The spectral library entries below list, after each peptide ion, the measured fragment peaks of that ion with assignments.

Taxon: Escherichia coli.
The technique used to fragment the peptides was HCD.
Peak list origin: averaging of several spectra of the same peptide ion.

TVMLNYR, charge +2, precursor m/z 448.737
70.066	6	?
72.081	14	Imm-V
74.061	7	a1
77.373	3	?
84.045	4	?
84.081	3	?
86.097	15	Imm-L/I
87.056	1	Imm-N
88.040	1	?
101.071	9	?
102.055	2	?
104.053	10	Imm-M
110.071	6	?
112.087	1	Imm-R-NH3
120.081	6	?
128.107	4	?
129.102	7	?
130.086	1	?
136.076	5	Imm-Y
147.113	2	?
155.081	2	?
155.118	3	?
158.092	2	y1-NH3
173.055	4	?
173.128	100	a2
175.119	11	y1
183.113	1	b2-H2O
185.165	1	?
201.123	23	b2
203.121	2	?
217.136	6	int ML-CO
223.155	4	?
244.092	2	?
245.131	3	int ML
250.118	2	int NY-CO
251.150	2	?
278.113	1	int NY
321.155	3	y2-NH3
332.163	1	b3
338.181	2	y2
351.202	1	?
359.174	3	int MLN
362.026	1	?
389.250	2	?
418.171	1	?
435.198	3	y3-NH3
452.225	8	y3
488.318	2	?
489.321	2	?
565.308	16	y4
647.350	4	?
652.385	3	?
679.323	2	y5-NH3
696.349	58	y5
795.416	2	y6
Assignment confidence: near certain

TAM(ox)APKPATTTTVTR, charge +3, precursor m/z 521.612
110.072	15	?
120.081	10	?
129.066	10	?
129.102	81	?
130.086	22	?
136.076	9	?
141.102	7	?
145.097	74	a2
147.113	35	?
149.045	15	?
155.081	6	b2-H2O
167.055	42	?
168.056	6	?
169.052	8	?
173.092	39	b2
173.128	9	?
175.119	24	y1
191.085	21	?
223.063	20	?
225.042	6	?
239.095	8	?
276.168	9	y2
281.051	9	?
283.049	9	?
299.062	85	?
301.059	100	?
320.128	14	b3
345.978	5	?
346.974	24	?
361.026	17	?
375.236	16	y3
417.035	35	?
474.262	9	y9²⁺
476.284	36	y4
538.308	7	y10²⁺
577.331	43	y5
586.841	18	y11²⁺
663.871	9	y13-CH4SO²⁺
678.378	27	y6
695.871	22	y13²⁺
779.423	9	y7
947.515	62	y9
Assignment confidence: near certain

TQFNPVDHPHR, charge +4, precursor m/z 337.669
97.102	7	?
101.071	5	Imm-Q
102.055	21	?
110.072	100	Imm-H
119.082	22	?
120.081	47	Imm-F
121.603	7	?
129.066	7	?
129.102	65	?
130.087	5	?
143.118	6	?
147.113	7	?
157.109	19	y1-H2O
157.134	36	?
158.093	6	y1-NH3
166.061	7	?
169.134	18	int PV-CO
174.135	23	?
175.119	64	y1
187.072	19	?
195.077	15	?
197.129	5	int PV
205.119	39	y3²⁺
212.102	6	b2-H2O
225.099	11	int DH-CO
225.171	6	?
229.954	6	?
230.114	57	b2
236.647	11	?
242.198	24	?
251.109	6	?
251.150	5	?
253.093	25	int DH
270.193	29	?
273.649	11	y4²⁺
277.118	6	?
286.486	7	y7³⁺
305.178	13	?
312.179	21	y2
331.163	8	y5²⁺
380.695	11	y6²⁺
399.236	10	?
409.231	71	y3
429.225	8	y7²⁺
467.250	9	?
472.289	75	?
535.300	28	?
546.292	20	y4
560.260	7	?
581.271	8	?
609.345	6	?
833.356	11	?
Assignment confidence: near certain

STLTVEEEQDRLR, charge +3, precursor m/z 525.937
110.072	20	?
112.087	2	Imm-R-NH3
115.087	2	?
116.071	37	?
120.081	22	?
129.102	24	?
130.086	7	?
136.076	18	?
142.123	4	?
143.082	29	?
143.118	5	?
147.113	10	?
157.134	14	?
158.092	3	y1-NH3
161.092	33	a2
169.134	9	?
171.077	15	b2-H2O
173.129	19	int TV-CO
175.119	28	y1
183.113	5	int TV-H2O
187.144	18	?
189.087	33	b2
197.128	10	?
201.124	14	int TV
222.656	4	y3²⁺
229.118	5	int VE
241.082	4	?
256.165	6	?
284.160	18	b3-H2O
288.203	7	y2
296.197	3	?
344.199	4	y5²⁺
385.208	5	b4-H2O
403.219	3	b4
408.720	7	y6²⁺
444.304	20	y3
473.241	15	y7²⁺
528.757	5	y8-H2O²⁺
537.763	26	y8²⁺
542.305	4	y4-NH3
587.297	47	y9²⁺
615.807	6	?
628.815	5	y10-H2O²⁺
637.820	100	y10²⁺
642.812	6	?
670.364	4	y5-NH3
685.358	10	y11-H2O²⁺
694.363	72	y11²⁺
744.886	3	y12²⁺
799.406	4	y6-NH3
928.448	6	y7-NH3
1057.493	8	y8-NH3
Assignment confidence: near certain

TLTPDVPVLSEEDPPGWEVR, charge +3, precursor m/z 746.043
155.081	4	int PG
159.092	3	Imm-W
169.097	4	?
169.133	9	?
173.128	4	int LS-CO
175.119	9	y1
183.113	3	int LS-H2O
183.149	7	?
185.092	4	?
187.144	28	a2
189.087	5	int SE-CO
199.071	3	int SE-H2O
201.123	7	int LS
211.144	7	?
215.139	21	b2
217.082	10	int SE
226.118	5	?
228.134	4	?
229.118	5	int EV
241.082	3	?
242.149	3	?
254.150	3	?
274.187	9	y2
282.181	4	?
284.160	4	?
286.139	3	?
298.176	3	b3-H2O
301.784	10	?
310.212	7	int PVL
314.134	4	int TPD
316.186	8	b3
346.124	3	int SEE
356.108	3	?
372.194	5	y6²⁺
385.208	3	?
395.192	3	?
397.245	4	int PVLS
403.230	5	y3
413.203	6	int TPDV
420.721	22	y7²⁺
461.151	4	int SEED
508.276	9	int PDVPV
514.251	3	?
574.235	3	?
591.313	3	?
609.324	13	b6-H2O
621.361	4	int PDVPVL
627.334	11	b6
646.330	8	y5
655.329	3	int PVLSEE
722.313	9	?
743.383	32	y6
771.359	5	?
805.447	3	b8-H2O
822.423	3	y7-H2O
823.450	5	b8
840.435	100	y7
850.371	8	?
936.535	3	b9
949.440	8	?
955.464	7	y8
1084.507	5	y9
1230.613	9	?
1300.578	5	y11
Assignment confidence: near certain